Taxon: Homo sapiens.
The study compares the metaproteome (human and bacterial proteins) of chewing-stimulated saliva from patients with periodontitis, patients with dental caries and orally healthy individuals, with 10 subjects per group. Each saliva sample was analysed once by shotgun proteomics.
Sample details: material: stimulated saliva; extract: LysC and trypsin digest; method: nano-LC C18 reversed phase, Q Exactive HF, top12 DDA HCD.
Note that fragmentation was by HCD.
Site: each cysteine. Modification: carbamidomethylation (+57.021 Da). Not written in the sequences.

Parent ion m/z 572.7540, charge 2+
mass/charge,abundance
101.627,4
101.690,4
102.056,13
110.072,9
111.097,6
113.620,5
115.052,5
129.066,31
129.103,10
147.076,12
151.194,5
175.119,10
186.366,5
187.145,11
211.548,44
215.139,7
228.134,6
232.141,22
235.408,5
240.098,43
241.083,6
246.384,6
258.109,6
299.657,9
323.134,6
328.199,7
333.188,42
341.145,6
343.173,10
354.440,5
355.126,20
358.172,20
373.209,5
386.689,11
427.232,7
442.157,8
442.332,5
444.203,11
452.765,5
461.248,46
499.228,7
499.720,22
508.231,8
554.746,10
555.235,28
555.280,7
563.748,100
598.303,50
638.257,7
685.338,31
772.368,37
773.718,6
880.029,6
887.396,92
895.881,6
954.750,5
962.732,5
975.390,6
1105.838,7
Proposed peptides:
1. EQDSSHQTGR, 0.99
Precursor mass error: +2.6 ppm
Source protein: Cornulin (CRNN, Q9UBG3)
Order not shown by the fragments: none
Identified fragments: precursor-H2O(2+) = 563.748 | y8 = 887.396 | y5 = 598.303 | y4 = 461.248 | b2-H2O = 240.098 | y3 = 333.188 | y7 = 772.368 | y6 = 685.338 | y9-NH3(2+) = 499.720 | y2 = 232.141 | b3-H2O = 355.126 | a1 = 102.056 | y8(2+) = 444.203 | y7(2+) = 386.689 | y6(2+) = 343.173 | y1 = 175.119 | imm. H = 110.072 | y5(2+) = 299.657 | y9(2+) = 508.231 | b4-H2O = 442.157 | y9-H2O(2+) = 499.228 | b2 = 258.109 | b2-NH3 = 241.083